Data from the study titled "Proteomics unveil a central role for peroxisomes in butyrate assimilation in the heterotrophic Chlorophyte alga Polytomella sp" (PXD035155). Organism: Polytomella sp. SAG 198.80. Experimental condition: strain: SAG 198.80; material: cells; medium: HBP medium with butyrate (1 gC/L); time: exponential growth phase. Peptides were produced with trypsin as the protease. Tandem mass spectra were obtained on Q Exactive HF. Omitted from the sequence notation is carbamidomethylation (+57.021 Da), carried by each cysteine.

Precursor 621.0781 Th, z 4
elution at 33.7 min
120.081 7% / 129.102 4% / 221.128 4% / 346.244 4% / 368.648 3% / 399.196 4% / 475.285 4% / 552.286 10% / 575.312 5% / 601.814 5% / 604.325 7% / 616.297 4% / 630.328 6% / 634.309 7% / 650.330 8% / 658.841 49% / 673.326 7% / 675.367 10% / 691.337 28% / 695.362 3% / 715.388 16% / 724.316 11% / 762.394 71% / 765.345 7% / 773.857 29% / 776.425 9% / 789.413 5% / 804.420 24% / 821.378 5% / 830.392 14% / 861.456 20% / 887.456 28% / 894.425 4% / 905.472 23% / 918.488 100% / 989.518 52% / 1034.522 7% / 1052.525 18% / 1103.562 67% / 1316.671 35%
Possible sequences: {"SKFEAAGITFIGGVNAGVSAEEAKK": "99%"}
Error: -3.1 ppm
Bond coverage: 17 of 24
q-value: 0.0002
Protein: Phosphate acetyltransferase (PPAR00522_LOCUS16379, A0A7S0VCB8)
Location: 200-224
Residues the ladder does not order: S1-A6, A23-K25
Peak labels: 120.081 (imm. F) | 129.102 (y1-H2O) | 346.244 (y3) | 475.285 (y4) | 552.286 (y11²⁺) | 601.814 (y12²⁺) | 604.325 (y5) | 616.297 (b6-H2O) | 630.328 (y13²⁺) | 634.309 (b6) | 650.330 (y14-NH3²⁺) | 658.841 (y14²⁺) | 673.326 (b7-H2O) | 675.367 (y6) | 691.337 (b7) | 715.388 (y15²⁺) | 762.394 (y7) | 776.425 (a8) | 804.420 (b8) | 861.456 (y8) | 887.456 (b9-H2O) | 905.472 (b9) | 918.488 (y9) | 989.518 (y10) | 1034.522 (b10-H2O) | 1052.525 (b10) | 1103.562 (y11) | 1316.671 (y14)